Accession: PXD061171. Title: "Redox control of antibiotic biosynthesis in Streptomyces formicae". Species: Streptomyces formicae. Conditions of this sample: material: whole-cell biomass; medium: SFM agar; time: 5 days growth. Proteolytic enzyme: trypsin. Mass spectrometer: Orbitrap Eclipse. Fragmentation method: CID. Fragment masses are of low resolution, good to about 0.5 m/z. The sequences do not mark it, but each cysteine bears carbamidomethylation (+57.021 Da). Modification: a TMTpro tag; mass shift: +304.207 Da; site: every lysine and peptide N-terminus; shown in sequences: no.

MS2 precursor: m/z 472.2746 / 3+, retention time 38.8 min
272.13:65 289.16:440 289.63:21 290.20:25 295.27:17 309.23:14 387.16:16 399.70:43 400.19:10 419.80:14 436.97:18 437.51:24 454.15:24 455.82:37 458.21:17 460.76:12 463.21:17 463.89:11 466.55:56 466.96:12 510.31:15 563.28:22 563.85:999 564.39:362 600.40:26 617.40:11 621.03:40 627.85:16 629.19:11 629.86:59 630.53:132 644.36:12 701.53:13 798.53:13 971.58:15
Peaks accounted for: 289.16 is y2 +NR, 399.70 is y7^2+, 455.82 is b6^2+, 563.85 is b8^2+ +TD, 621.03 is b9^2+ +N, 272.13 is y2-NH3, 600.40 is b3-NH3, 466.55 is parent-H2O^3+
Proposed peptide: RGVPPVTDNR - 99%
Mods: only the fixed ones
Backbone bonds with an ion: 4 of 9
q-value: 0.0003
From protein: cAMP-binding proteins-catabolite gene activator and regulatory subunit of cAMP-dependent protein kinase (KY5_2744, A0A291Q809)
Stretches of unproven order: R1-V3, P4-V6, T7-D8